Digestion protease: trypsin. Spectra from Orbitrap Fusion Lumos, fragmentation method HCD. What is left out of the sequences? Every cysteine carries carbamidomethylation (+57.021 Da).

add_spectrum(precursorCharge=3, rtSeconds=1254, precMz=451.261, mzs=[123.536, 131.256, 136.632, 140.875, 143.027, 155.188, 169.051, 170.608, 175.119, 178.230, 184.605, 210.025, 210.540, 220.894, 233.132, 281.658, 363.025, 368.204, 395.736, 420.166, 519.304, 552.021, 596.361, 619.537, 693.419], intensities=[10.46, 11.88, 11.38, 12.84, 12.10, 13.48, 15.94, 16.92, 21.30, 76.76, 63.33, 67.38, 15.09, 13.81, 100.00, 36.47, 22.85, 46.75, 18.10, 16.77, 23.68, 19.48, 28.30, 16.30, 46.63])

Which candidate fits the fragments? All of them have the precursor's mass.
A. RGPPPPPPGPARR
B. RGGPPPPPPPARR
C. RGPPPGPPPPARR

B; RGGPPPPPPPARR. b and y ions that find a matching peak: 1 for A, 8 for B and 5 for C.

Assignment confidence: 0.98
Explained peaks: {"b5++": 233.132, "b4++": 184.605, "b4": 368.204, "y6": 693.419, "b6++": 281.658, "y5": 596.361, "internal-PPPAR": 519.304, "y1": 175.119, "y7++": 395.736}